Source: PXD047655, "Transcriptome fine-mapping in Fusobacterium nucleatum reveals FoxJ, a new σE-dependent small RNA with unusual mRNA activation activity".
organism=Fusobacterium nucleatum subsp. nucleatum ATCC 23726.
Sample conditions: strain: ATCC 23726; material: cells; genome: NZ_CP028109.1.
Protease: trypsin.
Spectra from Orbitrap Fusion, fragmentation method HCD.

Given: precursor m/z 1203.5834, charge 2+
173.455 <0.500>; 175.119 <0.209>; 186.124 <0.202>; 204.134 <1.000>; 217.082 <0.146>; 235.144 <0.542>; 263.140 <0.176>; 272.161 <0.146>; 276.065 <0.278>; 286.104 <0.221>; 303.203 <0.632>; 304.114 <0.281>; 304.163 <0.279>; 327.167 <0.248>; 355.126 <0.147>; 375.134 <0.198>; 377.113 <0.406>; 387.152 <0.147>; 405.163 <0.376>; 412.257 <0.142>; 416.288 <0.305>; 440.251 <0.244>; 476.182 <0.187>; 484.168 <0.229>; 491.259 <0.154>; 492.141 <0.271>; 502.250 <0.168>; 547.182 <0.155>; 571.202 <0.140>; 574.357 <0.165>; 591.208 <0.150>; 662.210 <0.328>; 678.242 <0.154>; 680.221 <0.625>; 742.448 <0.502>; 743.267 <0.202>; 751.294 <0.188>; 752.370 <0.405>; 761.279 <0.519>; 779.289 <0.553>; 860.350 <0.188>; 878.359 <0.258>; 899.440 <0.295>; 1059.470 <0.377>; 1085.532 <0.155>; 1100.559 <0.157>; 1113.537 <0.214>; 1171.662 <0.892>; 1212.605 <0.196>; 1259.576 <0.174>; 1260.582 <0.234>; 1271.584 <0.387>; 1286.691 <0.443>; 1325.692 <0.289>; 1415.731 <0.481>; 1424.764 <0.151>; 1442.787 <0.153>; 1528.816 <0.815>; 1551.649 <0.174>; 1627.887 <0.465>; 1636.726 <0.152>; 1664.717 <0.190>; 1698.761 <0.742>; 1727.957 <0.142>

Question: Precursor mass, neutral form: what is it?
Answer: Mass (neutral) 2405.152 Da, computed as (m/z − 1.00728) × 2.

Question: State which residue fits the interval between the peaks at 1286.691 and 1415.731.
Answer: The distance between the peaks is 129.040, which fits the residue mass of glutamate (E), 129.043.

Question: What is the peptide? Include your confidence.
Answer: TSN[Deamidated]TC[Carbamidomethyl]DVVLEDC[Carbamidomethyl]RIPASALVGK
Probability: 90%

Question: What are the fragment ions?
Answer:
ion	m/z
y2-H2O	186.124
y2	204.134
internal-N[Deamidated]T	217.082
internal-SAL	272.161
internal-C[Carbamidomethyl]D	276.065
b3-H2O	286.104
y3	303.203
b3	304.114
internal-PASA	327.167
internal-C[Carbamidomethyl]DV	375.134
internal-N[Deamidated]TC[Carbamidomethyl]	377.113
b4-H2O	387.152
b4	405.163
y4	416.288
internal-PASAL	440.251
internal-TC[Carbamidomethyl]DV	476.182
internal-N[Deamidated]TC[Carbamidomethyl]D	492.141
b5-H2O	547.182
y6	574.357
b6-H2O	662.210
b6	680.221
y8	742.448
a7	751.294
b7-H2O	761.279
b7	779.289
b8-H2O	860.350
b8	878.359
y11	1171.662
y12	1286.691
y13	1415.731
y14	1528.816
b13	1551.649
y15	1627.887
a14	1636.726
b14	1664.717

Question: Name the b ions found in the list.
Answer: b3, b4, b6, b7, b8, b13 and b14.

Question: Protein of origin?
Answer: Acyl-CoA dehydrogenase, C-terminal domain protein (acdA, D5REL3), residues 204 to 225.

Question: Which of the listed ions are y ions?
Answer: y2, y3, y4, y6, y8, y11, y12, y13, y14 and y15.